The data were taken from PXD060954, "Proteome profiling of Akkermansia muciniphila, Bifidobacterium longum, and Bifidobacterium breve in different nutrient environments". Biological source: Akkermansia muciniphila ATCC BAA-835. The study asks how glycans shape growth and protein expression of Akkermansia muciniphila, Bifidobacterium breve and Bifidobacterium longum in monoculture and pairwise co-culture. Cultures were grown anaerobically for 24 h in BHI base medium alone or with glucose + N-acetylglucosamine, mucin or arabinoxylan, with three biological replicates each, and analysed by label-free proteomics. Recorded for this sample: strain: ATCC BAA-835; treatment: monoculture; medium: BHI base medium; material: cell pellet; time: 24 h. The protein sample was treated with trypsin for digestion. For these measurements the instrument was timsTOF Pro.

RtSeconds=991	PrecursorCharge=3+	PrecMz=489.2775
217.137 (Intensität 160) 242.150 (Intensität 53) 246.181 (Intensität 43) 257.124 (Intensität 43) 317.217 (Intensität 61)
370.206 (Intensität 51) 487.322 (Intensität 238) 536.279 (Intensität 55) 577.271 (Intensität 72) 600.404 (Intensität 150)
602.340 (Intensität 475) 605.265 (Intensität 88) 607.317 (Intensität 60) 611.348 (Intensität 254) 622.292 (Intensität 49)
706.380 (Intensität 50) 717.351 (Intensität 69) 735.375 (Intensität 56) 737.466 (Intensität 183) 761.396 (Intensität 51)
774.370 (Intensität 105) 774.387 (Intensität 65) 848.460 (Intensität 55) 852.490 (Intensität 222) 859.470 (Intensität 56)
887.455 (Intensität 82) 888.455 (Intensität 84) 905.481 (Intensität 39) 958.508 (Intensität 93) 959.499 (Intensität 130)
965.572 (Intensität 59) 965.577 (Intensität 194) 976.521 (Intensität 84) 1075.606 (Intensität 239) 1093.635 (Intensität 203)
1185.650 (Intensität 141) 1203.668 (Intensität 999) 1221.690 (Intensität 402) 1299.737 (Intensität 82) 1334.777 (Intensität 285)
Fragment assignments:
ion	m/z
y2	246.181
y3	317.217
y5	487.322
y6	600.404
y7	737.466
y8	852.490
y9	965.577
y10	1093.635
y11	1221.690
y11 2+	611.348
y12	1334.777
y11-H2O 2+	602.340
a2	217.137
IQ internal	242.150
QQ internal	257.124
IQQ internal	370.206
Best hit: MIQQIDHIGIAVK - 0.99
Mods: none; Molecular formula: C65H112N18O18S; Calculated mass: 1464.8123 Da; Precursor error: -1.1 ppm; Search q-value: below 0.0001; Protein: Methylmalonyl-CoA epimerase (Amuc_0200, B2UM95); Protein positions: 1-13; Residues whose order the peaks leave open: G9-I10, V12-K13